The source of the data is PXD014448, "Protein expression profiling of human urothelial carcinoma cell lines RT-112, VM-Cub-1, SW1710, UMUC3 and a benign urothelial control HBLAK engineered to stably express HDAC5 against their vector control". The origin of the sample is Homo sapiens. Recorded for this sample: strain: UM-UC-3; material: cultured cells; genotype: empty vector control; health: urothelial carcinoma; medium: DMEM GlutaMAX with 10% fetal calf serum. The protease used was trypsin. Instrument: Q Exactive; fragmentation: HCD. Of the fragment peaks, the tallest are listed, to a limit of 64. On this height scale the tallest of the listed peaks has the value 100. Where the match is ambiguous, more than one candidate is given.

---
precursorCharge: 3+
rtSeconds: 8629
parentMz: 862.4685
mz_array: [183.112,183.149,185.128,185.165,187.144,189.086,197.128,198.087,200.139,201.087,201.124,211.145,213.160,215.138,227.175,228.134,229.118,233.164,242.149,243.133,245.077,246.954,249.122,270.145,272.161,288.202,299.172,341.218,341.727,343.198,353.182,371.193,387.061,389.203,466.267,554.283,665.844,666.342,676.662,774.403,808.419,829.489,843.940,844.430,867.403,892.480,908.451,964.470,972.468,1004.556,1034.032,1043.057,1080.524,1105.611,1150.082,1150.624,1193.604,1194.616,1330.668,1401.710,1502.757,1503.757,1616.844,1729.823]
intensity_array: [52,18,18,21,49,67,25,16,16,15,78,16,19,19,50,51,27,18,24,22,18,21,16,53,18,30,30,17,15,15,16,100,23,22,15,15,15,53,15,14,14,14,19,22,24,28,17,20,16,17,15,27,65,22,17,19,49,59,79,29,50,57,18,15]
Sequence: STVTIGLVQALTAHLNVNSFAC(+57.02)LR
Conf.: near certain
Modifications: carbamidomethylation on C22; Formula: C113H189N33O34S; Share of listed intensity explained: 47%; Protein: Monofunctional C1-tetrahydrofolate synthase, mitochondrial (MTHFD1L, Q6UB35); Observed mass: 2584.384 Da; Order not shown by the fragments: S1-T2, V3-T4, I5-Q9, N16-V17, N18-S19, F20-C22, L23-R24
Assignments: 189.086 b2; 270.145 b3-18; 272.161 TIG internal; 288.202 y2; 299.172 VQA internal; 341.218 LVQ internal; 371.193 b4-18; 389.203 b4; 665.844 y11^2; 666.342 y5; 808.419 y14^2; 843.940 y15^2; 867.403 y7; 1034.032 y19-17^2; 1080.524 y9; 1193.604 y10; 1194.616 y10 M+1; 1330.668 y11; 1401.710 y12; 1502.757 y13; 1503.757 y13 M+1